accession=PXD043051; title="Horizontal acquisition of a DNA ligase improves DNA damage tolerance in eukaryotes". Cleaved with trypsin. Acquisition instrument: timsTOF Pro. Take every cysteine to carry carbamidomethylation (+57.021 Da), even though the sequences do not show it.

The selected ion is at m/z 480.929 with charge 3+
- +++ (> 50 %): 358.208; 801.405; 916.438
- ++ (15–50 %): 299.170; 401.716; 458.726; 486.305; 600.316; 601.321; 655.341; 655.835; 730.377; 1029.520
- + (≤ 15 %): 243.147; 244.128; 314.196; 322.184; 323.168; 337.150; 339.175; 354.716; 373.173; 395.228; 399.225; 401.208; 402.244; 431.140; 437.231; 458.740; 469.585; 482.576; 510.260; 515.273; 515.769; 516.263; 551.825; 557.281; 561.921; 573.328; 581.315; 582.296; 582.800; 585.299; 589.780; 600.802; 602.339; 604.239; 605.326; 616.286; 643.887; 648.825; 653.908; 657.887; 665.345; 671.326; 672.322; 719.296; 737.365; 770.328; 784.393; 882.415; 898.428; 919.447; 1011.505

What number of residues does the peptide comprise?
13 residues long.

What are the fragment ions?
358.208 (y3), 486.305 (y4), 601.321 (y5), 730.377 (y6), 801.405 (y7), 401.208 (y7²⁺), 916.438 (y8), 458.726 (y8²⁺), 1029.520 (y9), 515.273 (y9²⁺), 600.316 (y11²⁺), 299.170 (b3), 243.147 (y2-H2O), 244.128 (y2-NH3), 784.393 (y7-NH3), 898.428 (y8-H2O), 1011.505 (y9-H2O), 655.341 (y12-H2O²⁺), 655.835 (y12-NH3²⁺), 395.228 (b4-NH3), 582.296 (b11-NH3²⁺), 373.173 (EDK internal), 399.225 (GLLD internal), 431.140 (DAED internal), 582.800 (b11-NH3²⁺ M+1)

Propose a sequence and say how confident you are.
LQGLLDAEDKPNK
How sure: 99%